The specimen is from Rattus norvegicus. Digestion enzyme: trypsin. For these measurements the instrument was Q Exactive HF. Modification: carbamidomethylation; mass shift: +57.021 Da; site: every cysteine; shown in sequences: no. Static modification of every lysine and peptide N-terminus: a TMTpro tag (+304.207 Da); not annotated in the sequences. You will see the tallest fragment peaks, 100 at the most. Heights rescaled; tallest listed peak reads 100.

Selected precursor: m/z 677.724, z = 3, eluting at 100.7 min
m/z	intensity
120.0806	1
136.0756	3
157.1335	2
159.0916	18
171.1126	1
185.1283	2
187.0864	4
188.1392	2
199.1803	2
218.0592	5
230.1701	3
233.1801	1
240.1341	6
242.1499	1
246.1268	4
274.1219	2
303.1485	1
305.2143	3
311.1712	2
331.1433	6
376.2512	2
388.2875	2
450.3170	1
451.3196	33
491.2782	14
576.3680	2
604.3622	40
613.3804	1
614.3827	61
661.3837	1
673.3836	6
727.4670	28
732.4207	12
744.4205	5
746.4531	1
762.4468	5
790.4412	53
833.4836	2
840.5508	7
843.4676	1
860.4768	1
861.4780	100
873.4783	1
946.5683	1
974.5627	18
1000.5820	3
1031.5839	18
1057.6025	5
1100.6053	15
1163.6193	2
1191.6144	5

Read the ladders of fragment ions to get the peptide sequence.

The neutral mass of the precursor (m/z 677.724, 3+) is 2030.150 Da.

Beginning at water plus a proton (19.018), read the y ions from the C-terminus:
y1 451.3196: +432.3018 = K(+304.21)
y2 614.3827: +163.0631 = Y
y3 727.4670: +113.0843 = L/I
y4 840.5508: +113.0838 = L/I
y5 1000.5820: +160.0312 = C(+57.02)
y6 1057.6025: +57.0205 = G
Difference between MH+ and the last y ion: 973.55 = a stretch of undetermined residues

For the b series, read from the N-terminus and start from a proton (1.007):
b1 376.2512: +375.2439 = A with the terminal +304.21
b2 491.2782: +115.0270 = D
b3 604.3622: +113.0840 = L/I
b4 790.4412: +186.0790 = W
b5 861.4780: +71.0368 = A
b6 974.5627: +113.0847 = L/I
b7 1031.5839: +57.0212 = G
b8 1191.6144: +160.0305 = C(+57.02)

The match is the peptide ADIWALGCLLYK. Its calculated mass is 2030.152 Da. The steps do not tell L from I, so the letters chosen there are not shown by the ladders.

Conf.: 99%
Peak annotations: 136.08 is Y immonium; 157.13 is internal AL-CO; 159.09 is W immonium; 171.11 is internal LG; 185.13 is internal AL; 218.06 is internal GC; 242.15 is internal ALG; 246.13 is internal CL-CO; 274.12 is internal CL; 305.21 is intact tag; 331.14 is internal LGC; 376.25 is b1+; 451.32 is y1+; 491.28 is b2+; 576.37 is a3+; 604.36 is b3+; 614.38 is y2+; 727.47 is y3+; 762.45 is a4+; 790.44 is b4+; 833.48 is a5+; 840.55 is y4+; 843.47 is b5-H2O+; 861.48 is b5+; 946.57 is a6+; 974.56 is b6+; 1000.58 is y5+; 1031.58 is b7+; 1057.60 is y6+; 1163.62 is a8+; 1191.61 is b8+